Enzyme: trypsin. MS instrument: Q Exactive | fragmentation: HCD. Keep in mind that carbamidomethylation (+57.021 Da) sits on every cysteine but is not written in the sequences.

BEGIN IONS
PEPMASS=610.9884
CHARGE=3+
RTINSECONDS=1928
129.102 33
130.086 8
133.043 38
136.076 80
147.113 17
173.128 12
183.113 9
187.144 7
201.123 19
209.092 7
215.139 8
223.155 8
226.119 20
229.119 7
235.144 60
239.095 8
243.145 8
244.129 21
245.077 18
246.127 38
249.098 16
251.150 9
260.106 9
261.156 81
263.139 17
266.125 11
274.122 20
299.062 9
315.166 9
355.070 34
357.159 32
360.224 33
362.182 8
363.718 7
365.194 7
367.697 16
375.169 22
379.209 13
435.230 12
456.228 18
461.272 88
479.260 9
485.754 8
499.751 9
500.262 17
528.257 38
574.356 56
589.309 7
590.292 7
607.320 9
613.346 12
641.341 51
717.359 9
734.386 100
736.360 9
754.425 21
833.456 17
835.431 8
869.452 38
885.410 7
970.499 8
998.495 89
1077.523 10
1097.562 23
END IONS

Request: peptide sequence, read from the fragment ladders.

Charge 3+ and m/z 610.9884 put the neutral mass of the precursor at 1829.943 Da.

The y-ion series, read from the C-terminus, with a start of 19.018 (water plus a proton):
y1 147.113: +128.095 = K
y2 261.156: +114.043 = N
y3 360.224: +99.068 = V
y4 461.272: +101.048 = T
y5 574.356: +113.084 = L/I
y6 734.386: +160.030 = C(+57.02)
y7 833.456: +99.070 = V
y9 1077.523: +244.067 = possibly D + E
Delta (MH+ - last y): 753.43 = an unassigned stretch

b ladder, starting at 1.007 for a proton, read from the N-terminus:
b2 263.139: +262.132 = possibly V + Y
b4 528.257: +265.118 = possibly H + Q
b5 641.341: +113.084 = L/I
b6 754.425: +113.084 = L/I
b7 869.452: +115.027 = D
b8 998.495: +129.043 = E
b9 1097.562: +99.067 = V

The steps fix <gap 262.132><gap 265.118>LLDEVCLTVNK, where a mass stands for residues that they leave open. L is written for L/I.

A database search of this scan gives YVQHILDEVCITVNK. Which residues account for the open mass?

262.132: YV, 262.132 by calculation
265.118: QH, 265.117 by calculation
Calculated mass 1829.935 Da; observed 1829.943 Da.

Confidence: 99%
Ion assignments: 129.102 = y1-18 | 130.086 = y1-17 | 133.043 = immonium C(cam) | 136.076 = immonium Y | 147.113 = y1 | 173.128 = int. TV-28 | 183.113 = int. TV-18 | 187.144 = int. IT-28 | 201.123 = int. TV | 215.139 = int. IT | 223.155 = int. HI-28 | 229.119 = int. LD | 235.144 = a2 | 243.145 = y2-18 | 244.129 = y2-17 | 245.077 = int. DE | 246.127 = int. CI-28 | 251.150 = int. HI | 260.106 = int. VC | 261.156 = y2 | 263.139 = b2 | 266.125 = int. QH | 274.122 = int. CI | 315.166 = int. TVN | 357.159 = int. CIT-18 | 360.224 = y3 | 365.194 = int. VQH | 367.697 = y6(2+) | 375.169 = int. CIT | 379.209 = int. QHI | 435.230 = b7(2+) | 461.272 = y4 | 479.260 = int. HILD | 499.751 = b8(2+) | 500.262 = a4 | 528.257 = b4 | 574.356 = y5 | 613.346 = a5 | 641.341 = b5 | 717.359 = y6-17 | 734.386 = y6 | 736.360 = b12(2+) | 754.425 = b6 | 833.456 = y7 | 869.452 = b7 | 970.499 = a8 | 998.495 = b8 | 1077.523 = y9 | 1097.562 = b9